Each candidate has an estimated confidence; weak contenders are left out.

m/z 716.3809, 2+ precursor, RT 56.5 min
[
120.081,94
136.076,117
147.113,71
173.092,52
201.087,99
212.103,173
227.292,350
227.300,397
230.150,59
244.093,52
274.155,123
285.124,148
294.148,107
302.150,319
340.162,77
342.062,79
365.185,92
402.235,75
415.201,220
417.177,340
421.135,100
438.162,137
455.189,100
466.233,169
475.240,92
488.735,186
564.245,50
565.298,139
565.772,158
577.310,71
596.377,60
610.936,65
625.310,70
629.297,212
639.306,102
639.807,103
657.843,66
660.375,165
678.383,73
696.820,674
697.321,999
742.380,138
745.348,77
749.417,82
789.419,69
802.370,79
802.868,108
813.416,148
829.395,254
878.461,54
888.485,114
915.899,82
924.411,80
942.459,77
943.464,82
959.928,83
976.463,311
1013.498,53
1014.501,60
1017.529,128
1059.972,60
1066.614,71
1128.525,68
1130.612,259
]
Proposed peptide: VW(+15.99)LEVEPVGM(+15.99)LK
Reliability: 0.35
Interpreted peaks: y1 = 147.113, a2 = 274.155, b2 = 302.150, y6-CH4SO = 596.377, y11-H2O^2 = 657.843, y6 = 660.375, y7 = 789.419, y8 = 888.485, y9 = 1017.529, y10-CH4SO = 1066.614, y10 = 1130.612

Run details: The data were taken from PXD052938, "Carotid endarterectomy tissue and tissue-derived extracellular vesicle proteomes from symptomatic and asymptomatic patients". The sample material stems from Homo sapiens. The digestion used trypsin. Precursors were fragmented using HCD; instrument: Orbitrap Exploris 480.